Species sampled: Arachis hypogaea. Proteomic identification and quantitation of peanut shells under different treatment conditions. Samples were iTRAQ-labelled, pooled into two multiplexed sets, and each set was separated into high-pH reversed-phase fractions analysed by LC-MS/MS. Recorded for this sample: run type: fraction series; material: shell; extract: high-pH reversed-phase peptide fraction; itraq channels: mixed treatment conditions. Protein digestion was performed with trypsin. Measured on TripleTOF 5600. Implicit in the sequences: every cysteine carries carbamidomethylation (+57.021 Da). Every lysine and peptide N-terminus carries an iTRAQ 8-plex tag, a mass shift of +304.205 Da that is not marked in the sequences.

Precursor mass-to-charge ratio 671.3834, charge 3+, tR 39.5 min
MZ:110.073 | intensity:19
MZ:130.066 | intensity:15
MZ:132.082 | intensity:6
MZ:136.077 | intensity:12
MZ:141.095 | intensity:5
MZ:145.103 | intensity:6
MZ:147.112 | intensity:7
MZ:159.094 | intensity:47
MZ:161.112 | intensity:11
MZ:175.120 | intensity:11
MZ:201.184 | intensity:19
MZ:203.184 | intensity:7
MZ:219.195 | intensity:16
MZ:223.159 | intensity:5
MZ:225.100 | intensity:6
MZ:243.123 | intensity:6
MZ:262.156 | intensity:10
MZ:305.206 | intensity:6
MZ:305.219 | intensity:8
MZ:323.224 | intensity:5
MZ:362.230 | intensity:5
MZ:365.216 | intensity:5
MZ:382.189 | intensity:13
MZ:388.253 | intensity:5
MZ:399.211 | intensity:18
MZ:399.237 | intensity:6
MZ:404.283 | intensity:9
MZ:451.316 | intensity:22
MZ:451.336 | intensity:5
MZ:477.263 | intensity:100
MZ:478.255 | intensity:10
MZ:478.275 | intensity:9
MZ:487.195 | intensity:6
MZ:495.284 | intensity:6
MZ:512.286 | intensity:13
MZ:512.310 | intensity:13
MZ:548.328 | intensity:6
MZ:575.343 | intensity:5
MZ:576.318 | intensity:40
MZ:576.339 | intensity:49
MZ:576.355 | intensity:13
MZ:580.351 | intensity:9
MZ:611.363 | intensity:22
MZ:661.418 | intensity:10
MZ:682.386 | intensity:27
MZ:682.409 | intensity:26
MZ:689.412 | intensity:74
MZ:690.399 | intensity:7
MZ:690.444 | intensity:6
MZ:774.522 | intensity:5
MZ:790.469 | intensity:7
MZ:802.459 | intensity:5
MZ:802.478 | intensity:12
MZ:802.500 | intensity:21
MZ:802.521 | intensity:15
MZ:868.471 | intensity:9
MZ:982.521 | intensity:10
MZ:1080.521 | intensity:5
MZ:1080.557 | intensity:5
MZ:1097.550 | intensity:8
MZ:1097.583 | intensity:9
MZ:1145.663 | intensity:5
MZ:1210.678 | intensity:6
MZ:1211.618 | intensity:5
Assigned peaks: 175.120 = y1+; 262.156 = y2+; 399.211 = y3+; 512.286 = y4+; 611.363 = y5+; 682.409 = y6+; 868.471 = y7+; 982.521 = y8+; 1097.550 = y9+; 362.230 = b1+; 477.263 = b2+; 576.339 = b3+; 689.412 = b4+; 802.500 = b5+; 382.189 = y3-NH3+; 1080.521 = y9-NH3+; 548.328 = a3+; 661.418 = a4+; 225.100 = internal HS; 487.195 = internal DNWA; 110.073 = imm(H); 159.094 = imm(W)
Interpretation: GDVLLIDNWAVLHSR
Match probability: 0.99
Not ruled out: -
Modifications: only the fixed ones
Calculated monoisotopic mass: 2011.1158 Da
Precursor mass error: +6.3 ppm
Backbone bonds with an ion: 14 of 14